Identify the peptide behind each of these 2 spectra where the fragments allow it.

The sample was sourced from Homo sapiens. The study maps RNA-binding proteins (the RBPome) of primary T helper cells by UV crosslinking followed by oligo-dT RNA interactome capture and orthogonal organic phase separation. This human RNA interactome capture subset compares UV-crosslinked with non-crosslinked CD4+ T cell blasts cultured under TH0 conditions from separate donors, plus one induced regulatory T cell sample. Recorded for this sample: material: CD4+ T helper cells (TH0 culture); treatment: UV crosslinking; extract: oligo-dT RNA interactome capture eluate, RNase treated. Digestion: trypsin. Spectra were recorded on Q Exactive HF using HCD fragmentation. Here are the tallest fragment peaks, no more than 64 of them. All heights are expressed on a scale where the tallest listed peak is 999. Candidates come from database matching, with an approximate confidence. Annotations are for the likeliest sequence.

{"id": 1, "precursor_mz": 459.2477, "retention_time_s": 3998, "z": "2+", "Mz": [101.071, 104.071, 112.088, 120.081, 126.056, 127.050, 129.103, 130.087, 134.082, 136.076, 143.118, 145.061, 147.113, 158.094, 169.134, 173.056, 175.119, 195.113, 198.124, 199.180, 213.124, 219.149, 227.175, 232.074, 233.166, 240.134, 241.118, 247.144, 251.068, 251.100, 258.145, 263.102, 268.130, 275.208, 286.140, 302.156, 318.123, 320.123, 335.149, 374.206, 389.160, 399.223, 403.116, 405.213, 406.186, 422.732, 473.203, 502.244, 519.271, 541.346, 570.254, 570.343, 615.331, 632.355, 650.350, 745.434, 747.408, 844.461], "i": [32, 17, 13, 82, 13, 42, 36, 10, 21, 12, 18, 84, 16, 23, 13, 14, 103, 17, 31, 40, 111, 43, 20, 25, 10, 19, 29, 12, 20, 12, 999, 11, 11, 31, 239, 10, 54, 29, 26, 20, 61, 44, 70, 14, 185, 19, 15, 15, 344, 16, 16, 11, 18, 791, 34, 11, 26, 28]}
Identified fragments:
- 258.145: a2
- 632.355: y5
- 519.271: y4
- 286.140: b2
- 406.186: y3
- 175.119: y1
- 145.061: a1
- 389.160: y3-NH3
- 318.123: y2-NH3
- 399.223: b3
- 199.180: IL-CO internal
- 335.149: y2
- 232.074: AC(cam) internal
- 158.094: y1-NH3
- 227.175: IL internal
- 615.331: y5-NH3
- 502.244: y4-NH3
- 173.056: b1
- 112.088: imm. R-NH3
- 268.130: b2-H2O
- 745.434: y6
Hits: {"(cam)-DILIAC(cam)R": 0.65, "D(cam)ILIAC(cam)R": 0.20}

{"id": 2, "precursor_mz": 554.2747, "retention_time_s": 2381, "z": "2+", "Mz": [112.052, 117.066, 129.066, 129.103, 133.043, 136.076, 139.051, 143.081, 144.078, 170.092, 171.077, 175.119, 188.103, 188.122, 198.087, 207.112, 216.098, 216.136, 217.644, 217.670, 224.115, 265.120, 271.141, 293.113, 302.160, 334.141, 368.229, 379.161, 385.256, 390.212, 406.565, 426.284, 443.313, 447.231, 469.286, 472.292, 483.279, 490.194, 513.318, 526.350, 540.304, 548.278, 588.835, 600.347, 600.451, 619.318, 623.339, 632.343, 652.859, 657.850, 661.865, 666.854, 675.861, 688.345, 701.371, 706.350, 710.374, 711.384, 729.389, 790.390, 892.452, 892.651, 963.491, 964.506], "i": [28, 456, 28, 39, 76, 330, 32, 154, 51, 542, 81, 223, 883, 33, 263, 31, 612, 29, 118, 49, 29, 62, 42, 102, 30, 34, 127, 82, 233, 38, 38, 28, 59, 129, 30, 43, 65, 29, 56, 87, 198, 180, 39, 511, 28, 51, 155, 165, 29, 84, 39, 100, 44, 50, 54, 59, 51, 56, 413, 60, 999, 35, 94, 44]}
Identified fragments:
- 892.452: y7
- 188.103: a2
- 216.098: b2
- 600.347: y5
- 117.066: a1
- 729.389: y6
- 136.076: imm. Y
- 198.087: b2-H2O
- 385.256: y3
- 175.119: y1
- 368.229: y3-NH3
- 293.113: YE internal
- 963.491: y8
- 379.161: b3
- 265.120: YE-CO internal
- 711.384: y6-H2O
- 513.318: y4
- 490.194: b4-H2O
Hits: {"(cam)-SAYESQPIR": 0.80}